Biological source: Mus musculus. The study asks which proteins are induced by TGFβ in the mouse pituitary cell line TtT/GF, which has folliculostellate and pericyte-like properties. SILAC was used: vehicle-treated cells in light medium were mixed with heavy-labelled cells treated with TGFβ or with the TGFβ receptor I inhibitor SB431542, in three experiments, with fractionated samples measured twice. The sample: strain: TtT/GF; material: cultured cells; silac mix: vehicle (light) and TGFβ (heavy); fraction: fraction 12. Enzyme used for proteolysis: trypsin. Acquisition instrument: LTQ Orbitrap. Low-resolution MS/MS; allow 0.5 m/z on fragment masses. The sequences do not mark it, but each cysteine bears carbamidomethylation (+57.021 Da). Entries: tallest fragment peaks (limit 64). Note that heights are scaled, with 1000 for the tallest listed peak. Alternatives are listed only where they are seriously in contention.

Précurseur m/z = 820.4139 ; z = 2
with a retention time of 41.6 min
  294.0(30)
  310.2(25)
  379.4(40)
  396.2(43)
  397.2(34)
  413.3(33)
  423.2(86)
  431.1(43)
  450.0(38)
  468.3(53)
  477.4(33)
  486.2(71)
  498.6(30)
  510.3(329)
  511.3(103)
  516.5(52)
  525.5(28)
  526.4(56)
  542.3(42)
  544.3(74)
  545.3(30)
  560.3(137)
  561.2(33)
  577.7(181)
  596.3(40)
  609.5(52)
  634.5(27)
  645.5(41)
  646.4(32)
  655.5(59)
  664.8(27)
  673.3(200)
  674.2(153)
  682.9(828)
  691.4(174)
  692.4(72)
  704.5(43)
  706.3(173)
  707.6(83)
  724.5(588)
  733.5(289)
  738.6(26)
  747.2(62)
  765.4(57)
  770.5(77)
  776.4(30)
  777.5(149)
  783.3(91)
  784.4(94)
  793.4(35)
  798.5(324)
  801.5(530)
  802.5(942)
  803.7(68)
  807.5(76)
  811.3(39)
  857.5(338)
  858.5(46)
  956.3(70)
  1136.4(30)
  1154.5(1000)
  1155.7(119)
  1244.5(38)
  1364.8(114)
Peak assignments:
ion	m/z
y3	396.2
y5	596.3
y7	770.5
y8	857.5
y11	1154.5
y11^2+	577.7
y12^2+	634.5
y13	1364.8
y13^2+	682.9
y14^2+	733.5
b5	486.2
b8	783.3
b13	1244.5
y3-17	379.4
y11-18	1136.4
y14-18^2+	724.5
b5-18	468.3
b8-18	765.4
y8 M+1	858.5
y11 M+1	1155.7
ID: SSTPLPTVSSSAENTR(+6) (prob. 99%)
Modifications: a heavy SILAC label on R16
Formula: C60[13C]6H112N20O28
Monoisotopic mass: 1638.8156 Da
Precursor mass error: -1.4 ppm
Bonds covered: 8 of 15
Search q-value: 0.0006
Organism: Mus musculus